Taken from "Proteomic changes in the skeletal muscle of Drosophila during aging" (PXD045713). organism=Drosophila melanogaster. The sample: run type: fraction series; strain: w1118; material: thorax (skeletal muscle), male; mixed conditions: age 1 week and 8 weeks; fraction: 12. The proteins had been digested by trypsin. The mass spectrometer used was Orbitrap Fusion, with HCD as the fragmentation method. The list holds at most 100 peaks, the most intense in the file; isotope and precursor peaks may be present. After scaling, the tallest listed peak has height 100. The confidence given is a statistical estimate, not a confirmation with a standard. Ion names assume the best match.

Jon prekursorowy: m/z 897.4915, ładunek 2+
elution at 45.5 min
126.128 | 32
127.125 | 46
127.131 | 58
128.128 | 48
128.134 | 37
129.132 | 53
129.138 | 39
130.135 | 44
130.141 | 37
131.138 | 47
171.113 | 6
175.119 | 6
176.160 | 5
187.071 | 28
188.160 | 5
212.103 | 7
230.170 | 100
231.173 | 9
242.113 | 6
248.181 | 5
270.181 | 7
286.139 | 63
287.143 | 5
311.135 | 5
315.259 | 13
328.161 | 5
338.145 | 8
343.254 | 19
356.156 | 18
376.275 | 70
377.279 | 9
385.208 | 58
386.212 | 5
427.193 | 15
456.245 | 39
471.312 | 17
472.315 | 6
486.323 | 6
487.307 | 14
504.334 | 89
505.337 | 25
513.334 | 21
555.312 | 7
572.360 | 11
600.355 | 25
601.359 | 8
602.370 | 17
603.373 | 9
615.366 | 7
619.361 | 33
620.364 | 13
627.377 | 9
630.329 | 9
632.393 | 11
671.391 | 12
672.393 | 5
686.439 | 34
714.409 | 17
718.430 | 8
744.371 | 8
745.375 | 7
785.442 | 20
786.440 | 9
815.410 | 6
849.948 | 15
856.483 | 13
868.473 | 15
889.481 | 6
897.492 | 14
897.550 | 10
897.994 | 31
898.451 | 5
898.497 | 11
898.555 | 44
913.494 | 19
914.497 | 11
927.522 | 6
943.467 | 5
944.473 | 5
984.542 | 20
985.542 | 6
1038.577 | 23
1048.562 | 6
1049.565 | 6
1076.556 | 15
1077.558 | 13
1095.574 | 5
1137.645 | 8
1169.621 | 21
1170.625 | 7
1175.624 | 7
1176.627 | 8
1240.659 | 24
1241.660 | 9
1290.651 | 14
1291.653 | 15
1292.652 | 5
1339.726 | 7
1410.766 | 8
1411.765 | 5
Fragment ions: 376.28 [y1 +K[TMT6plex]], 504.33 [y2 +Q], 619.36 [y3 +D], 718.43 [y4 +V], 343.25 [b1 +[TMT6plex]-L], 471.31 [b2 +Q], 600.36 [b3 +E], 671.39 [b4 +A], 785.44 [b5 +N], 913.49 [b6 +Q], 1076.56 [b7 +Y], 1175.62 [b8 +V], 1290.65 [b9 +D], 486.32 [y2-H2O], 487.31 [y2-NH3], 1176.63 [y8-H2O], 315.26 [a1], 572.36 [a3], 1048.56 [a7], 897.49 [prec++], 230.17 [whole tag], 126.13 [reporter], 127.13 [reporter], 127.13 [reporter], 128.13 [reporter], 128.13 [reporter], 129.13 [reporter], 129.14 [reporter], 130.14 [reporter], 130.14 [reporter], 131.14 [reporter], 231.17 [whole tag iso1], 377.28 [y1 iso1], 472.32 [b2 iso1], 505.34 [y2 iso1], 601.36 [b3 iso1], 620.36 [y3 iso1], 672.39 [b4 iso1], 786.44 [b5 iso1], 914.50 [b6 iso1], 1049.57 [a7 iso1], 1077.56 [b7 iso1], 1291.65 [b9 iso1], 1292.65 [b9 iso2]
Candidates:
1) [TMT6plex]-LQEANQYVDQK[TMT6plex] | 99%
Modified residues: a TMT 6/10/11-plex tag on the N-terminus and a TMT 6/10/11-plex tag on K11 | Chemical formula: C73[13C]8H130N18[15N]2O25 | Backbone bonds with an ion: 10 of 10 | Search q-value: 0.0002